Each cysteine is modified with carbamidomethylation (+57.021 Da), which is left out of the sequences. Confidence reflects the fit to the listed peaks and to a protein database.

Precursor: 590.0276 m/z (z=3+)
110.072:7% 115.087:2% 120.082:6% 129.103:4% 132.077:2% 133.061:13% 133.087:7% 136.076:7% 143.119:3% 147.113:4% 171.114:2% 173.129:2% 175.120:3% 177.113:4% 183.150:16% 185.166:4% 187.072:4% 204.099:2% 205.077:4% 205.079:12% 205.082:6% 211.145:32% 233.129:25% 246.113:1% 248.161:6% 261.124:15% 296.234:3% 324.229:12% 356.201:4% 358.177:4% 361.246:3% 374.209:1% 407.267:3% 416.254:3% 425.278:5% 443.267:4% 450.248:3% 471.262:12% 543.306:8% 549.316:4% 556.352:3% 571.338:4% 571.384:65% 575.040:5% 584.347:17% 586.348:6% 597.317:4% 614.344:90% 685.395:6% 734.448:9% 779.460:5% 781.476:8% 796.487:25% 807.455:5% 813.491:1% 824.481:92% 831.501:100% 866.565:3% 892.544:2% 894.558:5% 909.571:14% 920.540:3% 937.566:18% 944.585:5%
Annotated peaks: {"y1": 147.113, "y2": 248.161, "y3": 361.246, "y5": 571.384, "y6": 734.448, "y7": 831.501, "y7²⁺": 416.254, "y8": 944.585, "b4": 543.306, "b5": 614.344, "b6²⁺": 356.201, "b7": 824.481, "b8": 937.566, "y1-H2O": 129.103, "y7-H2O": 813.491, "b5-NH3": 597.317, "b7-NH3": 807.455, "b8-NH3": 920.540, "a5": 586.348, "a7": 796.487, "a8": 909.571, "p-NH3³⁺": 584.347, "internal VA-CO": 143.119, "internal VA": 171.114, "internal PL-CO": 183.150, "internal PL": 211.145, "internal PY-CO": 233.129, "internal PY": 261.124, "internal PLI": 324.229, "internal PYP": 358.177, "internal IPY": 374.209, "internal PLIT": 425.278, "internal IPYP": 471.262, "internal PYPLIT": 685.395, "immonium F": 120.082, "immonium Y": 136.076}
Best match: [Carbamyl]-RFPVAPLIPYPLITK
Posterior probability: 0.99
Calculated mass: 1767.0447 Da; Mass error: +9.2 ppm; Explained intensity: 84%; Bonds covered: 10 of 14; From protein: RNA-binding protein 25 (RBM25, P49756); Species: Homo sapiens; Order taken from the database: R1-V4, P11-L12

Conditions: The material is from Homo sapiens. The sample: strain: U2OS; material: cells; method: Q Exactive HF; fraction: F6. Cleavage enzyme: trypsin. Peptides were fragmented with HCD.